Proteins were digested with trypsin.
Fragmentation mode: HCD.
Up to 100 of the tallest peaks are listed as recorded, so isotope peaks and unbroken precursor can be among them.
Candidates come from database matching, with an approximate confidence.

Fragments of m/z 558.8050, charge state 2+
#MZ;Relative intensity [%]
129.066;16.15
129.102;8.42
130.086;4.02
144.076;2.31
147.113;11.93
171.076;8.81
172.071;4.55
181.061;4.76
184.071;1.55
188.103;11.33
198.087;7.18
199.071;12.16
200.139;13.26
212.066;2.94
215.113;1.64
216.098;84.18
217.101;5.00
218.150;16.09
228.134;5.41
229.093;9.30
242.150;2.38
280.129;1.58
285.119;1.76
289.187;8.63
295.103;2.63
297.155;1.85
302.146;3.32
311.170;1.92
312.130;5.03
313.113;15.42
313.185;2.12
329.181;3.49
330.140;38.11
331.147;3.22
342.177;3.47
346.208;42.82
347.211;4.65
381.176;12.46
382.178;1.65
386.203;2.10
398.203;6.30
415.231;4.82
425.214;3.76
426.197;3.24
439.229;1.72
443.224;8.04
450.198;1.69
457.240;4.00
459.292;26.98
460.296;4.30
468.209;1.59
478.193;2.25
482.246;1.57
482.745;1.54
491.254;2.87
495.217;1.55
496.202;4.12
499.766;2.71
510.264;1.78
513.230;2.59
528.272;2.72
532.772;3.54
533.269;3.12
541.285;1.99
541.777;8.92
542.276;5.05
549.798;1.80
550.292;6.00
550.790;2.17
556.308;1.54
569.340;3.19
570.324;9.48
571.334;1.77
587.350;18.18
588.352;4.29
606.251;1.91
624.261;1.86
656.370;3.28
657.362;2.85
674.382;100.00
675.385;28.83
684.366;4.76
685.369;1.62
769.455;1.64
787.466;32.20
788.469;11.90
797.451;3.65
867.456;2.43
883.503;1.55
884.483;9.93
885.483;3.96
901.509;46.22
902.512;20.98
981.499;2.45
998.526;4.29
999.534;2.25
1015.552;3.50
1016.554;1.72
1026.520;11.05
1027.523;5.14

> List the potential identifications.
1. TNNLSQIGAAK 0.99

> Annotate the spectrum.
129.066 = GA internal, 129.102 = y1-H2O, 130.086 = y1-NH3, 147.113 = y1, 188.103 = a2, 198.087 = b2-H2O, 199.071 = b2-NH3, 200.139 = y2-H2O, 216.098 = b2, 217.101 = b2 iso1, 218.150 = y2, 228.134 = NL internal, 229.093 = NN internal, 242.150 = QI internal, 289.187 = y3, 302.146 = a3, 312.130 = b3-H2O, 313.113 = b3-NH3, 313.185 = IGAA internal, 329.181 = y4-NH3, 330.140 = b3, 331.147 = b3 iso1, 342.177 = NNL internal, 346.208 = y4, 347.211 = y4 iso1, 386.203 = SQIG internal, 415.231 = a4, 425.214 = b4-H2O, 426.197 = b4-NH3, 443.224 = b4, 459.292 = y5, 460.296 = y5 iso1, 499.766 = y10-NH3++, 513.230 = b5-NH3, 549.798 = precursor-H2O++, 550.292 = precursor-NH3++, 550.790 = precursor-NH3++ iso1, 570.324 = y6-NH3, 587.350 = y6, 588.352 = y6 iso1, 656.370 = y7-H2O, 657.362 = y7-NH3, 674.382 = y7, 675.385 = y7 iso1, 769.455 = y8-H2O, 787.466 = y8, 788.469 = y8 iso1, 883.503 = y9-H2O, 884.483 = y9-NH3, 885.483 = y9-NH3 iso1, 901.509 = y9, 902.512 = y9 iso1, 998.526 = y10-NH3, 999.534 = y10-NH3 iso1, 1015.552 = y10, 1016.554 = y10 iso1

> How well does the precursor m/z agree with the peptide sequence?
Expected m/z 558.8040; deviation +1.8 ppm.

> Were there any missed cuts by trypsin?
Missed cleavages: none.

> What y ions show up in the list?
y1, y2, y3, y4, y5, y6, y7, y8, y9 and y10.

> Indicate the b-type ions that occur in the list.
b2, b3 and b4.